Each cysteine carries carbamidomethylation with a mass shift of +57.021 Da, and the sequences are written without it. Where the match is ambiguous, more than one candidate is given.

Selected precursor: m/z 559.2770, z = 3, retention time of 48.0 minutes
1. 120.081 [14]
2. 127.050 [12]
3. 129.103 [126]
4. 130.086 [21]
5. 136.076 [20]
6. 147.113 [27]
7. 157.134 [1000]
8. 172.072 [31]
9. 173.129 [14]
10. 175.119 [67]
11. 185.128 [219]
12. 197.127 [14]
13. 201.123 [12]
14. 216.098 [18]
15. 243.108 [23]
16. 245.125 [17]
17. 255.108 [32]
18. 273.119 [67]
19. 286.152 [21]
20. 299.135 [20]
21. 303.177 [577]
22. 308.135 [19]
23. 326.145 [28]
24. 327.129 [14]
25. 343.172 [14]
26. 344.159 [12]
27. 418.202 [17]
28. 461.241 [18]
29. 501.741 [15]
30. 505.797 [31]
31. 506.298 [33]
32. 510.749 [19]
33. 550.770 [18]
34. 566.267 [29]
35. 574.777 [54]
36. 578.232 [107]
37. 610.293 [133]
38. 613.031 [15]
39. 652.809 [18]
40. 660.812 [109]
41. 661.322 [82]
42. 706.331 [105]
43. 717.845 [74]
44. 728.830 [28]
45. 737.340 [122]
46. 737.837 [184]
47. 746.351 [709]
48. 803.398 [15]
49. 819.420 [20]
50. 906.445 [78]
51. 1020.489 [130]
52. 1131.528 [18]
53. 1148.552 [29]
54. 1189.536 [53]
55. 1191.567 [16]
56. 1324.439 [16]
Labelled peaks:
* 175.119 = y(1)
* 303.177 = y(2)
* 418.202 = y(3)
* 578.232 = y(4)
* 706.331 = y(5)
* 819.420 = y(6)
* 906.445 = y(7)
* 1020.489 = y(8)
* 510.749 = y(8)^2+
* 1148.552 = y(9)
* 574.777 = y(9)^2+
* 610.293 = y(10)^2+
* 660.812 = y(11)^2+
* 717.845 = y(12)^2+
* 746.351 = y(13)^2+
* 185.128 = b(2)
* 286.152 = y(2)-NH3
* 501.741 = y(8)-H2O^2+
* 1131.528 = y(9)-NH3
* 566.267 = y(9)-NH3^2+
* 737.340 = y(13)-H2O^2+
* 737.837 = y(13)-NH3^2+
* 157.134 = a(2)
* 172.072 = int. GN
* 173.129 = int. SL-CO
* 201.123 = int. SL
* 216.098 = int. NT
* 243.108 = int. QN
* 255.108 = int. GNT-H2O
* 273.119 = int. GNT
* 344.159 = int. GNTA
Putative peptide: AIGNTAQNSLKCDQR
Confidence: 0.99
Modified residues: only the fixed ones | Formula: C66H114N24O25S | Monoisotopic mass: 1674.8108 Da | Precursor error: -1.0 ppm | Intensity explained: 85% | Bonds covered: 13 of 14 | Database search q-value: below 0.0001 | Neutral mass: 1674.809 Da | Order not fixed by the main ion series: A1-I2

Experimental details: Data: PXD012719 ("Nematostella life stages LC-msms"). Source species: Nematostella vectensis. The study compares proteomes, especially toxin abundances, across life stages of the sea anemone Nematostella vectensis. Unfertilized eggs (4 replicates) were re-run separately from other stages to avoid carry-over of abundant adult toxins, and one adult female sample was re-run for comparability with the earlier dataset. The digesting enzyme was trypsin. MS2 spectra: HCD, acquired on Q Exactive.